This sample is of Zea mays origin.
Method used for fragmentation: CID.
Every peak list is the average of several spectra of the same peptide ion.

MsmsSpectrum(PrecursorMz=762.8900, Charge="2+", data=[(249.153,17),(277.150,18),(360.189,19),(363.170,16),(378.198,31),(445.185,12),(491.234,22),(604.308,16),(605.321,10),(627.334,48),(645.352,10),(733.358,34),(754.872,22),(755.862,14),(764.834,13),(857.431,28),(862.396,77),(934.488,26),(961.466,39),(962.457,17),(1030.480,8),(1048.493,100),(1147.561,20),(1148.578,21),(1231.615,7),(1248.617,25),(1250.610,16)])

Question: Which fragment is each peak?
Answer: y3 +GMR 363.170, y4 +Q 491.234, y5 +L 604.308, y6 +E 733.358, y7 +E 862.396, y8 +V 961.466, y9 +S 1048.493, y10 +V 1147.561, y11 +T 1248.617, b2 +LY 277.150, b3 +T 378.198, y9-H2O 1030.480, b3-H2O 360.189, b6-H2O 645.352, a2 249.153, internal-SVEE 445.185, y5 iso1 605.321, y8 iso1 962.457, y10 iso1 1148.578

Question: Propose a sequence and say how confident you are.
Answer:
1. LYTVSVEELQGMR [0.99]

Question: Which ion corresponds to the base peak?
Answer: It is y9 at m/z 1048.493: the last 9 residues (SVEELQGMR), charge 1+.

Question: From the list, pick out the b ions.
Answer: b2 and b3.

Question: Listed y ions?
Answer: y3, y4, y5, y6, y7, y8, y9, y10 and y11.